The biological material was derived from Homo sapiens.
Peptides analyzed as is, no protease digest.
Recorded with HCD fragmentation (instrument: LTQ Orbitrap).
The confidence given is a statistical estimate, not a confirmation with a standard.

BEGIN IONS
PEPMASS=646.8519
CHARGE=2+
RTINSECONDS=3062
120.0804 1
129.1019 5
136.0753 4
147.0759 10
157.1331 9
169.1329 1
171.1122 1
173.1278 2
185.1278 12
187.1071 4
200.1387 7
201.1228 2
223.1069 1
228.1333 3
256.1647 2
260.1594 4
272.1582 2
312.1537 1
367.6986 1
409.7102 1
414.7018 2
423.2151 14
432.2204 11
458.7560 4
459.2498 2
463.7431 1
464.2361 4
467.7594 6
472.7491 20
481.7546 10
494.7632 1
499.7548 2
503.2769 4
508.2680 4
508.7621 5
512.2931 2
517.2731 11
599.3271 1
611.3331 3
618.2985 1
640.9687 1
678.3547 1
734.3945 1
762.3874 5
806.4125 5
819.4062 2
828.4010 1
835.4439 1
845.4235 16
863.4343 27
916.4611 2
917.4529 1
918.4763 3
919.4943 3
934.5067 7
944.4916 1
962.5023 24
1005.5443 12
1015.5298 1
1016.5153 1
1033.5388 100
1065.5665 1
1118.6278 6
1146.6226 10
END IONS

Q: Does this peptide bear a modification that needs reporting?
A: No, nothing to report.

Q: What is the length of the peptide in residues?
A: 12 residues long.

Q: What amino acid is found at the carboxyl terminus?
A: G = glycine.

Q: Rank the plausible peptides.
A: NLQRSYTVAIAG (0.99)

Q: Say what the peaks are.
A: 136.08 imm Y, 147.08 y2, 157.13 int(AI-CO), 171.11 int(VA), 173.13 int(TV-CO), 185.13 int(AI), 200.14 a2, 201.12 int(TV), 228.13 b2, 256.16 int(AIA), 260.16 y3, 272.16 int(TVA), 423.22 b7-H2O(2+), 432.22 b7(2+), 472.75 b8-H2O(2+), 481.75 b8(2+), 508.27 b9-H2O(2+), 508.76 b9-NH3(2+), 512.29 b4, 517.27 b9(2+), 599.33 b5, 734.39 a6, 762.39 b6, 835.44 a7, 845.42 b7-H2O, 863.43 b7, 919.49 y9-H2O, 934.51 a8, 944.49 b8-H2O, 962.50 b8, 1005.54 a9, 1015.53 b9-H2O, 1016.52 b9-NH3, 1033.54 b9, 1065.57 y10, 1118.63 a10, 1146.62 b10

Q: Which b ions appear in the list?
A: b2, b4, b5, b6, b7, b8, b9 and b10.

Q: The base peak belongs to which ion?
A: The peak at m/z 1033.5388 belongs to b9, i.e. the first 9 residues (NLQRSYTVA), charge 1+.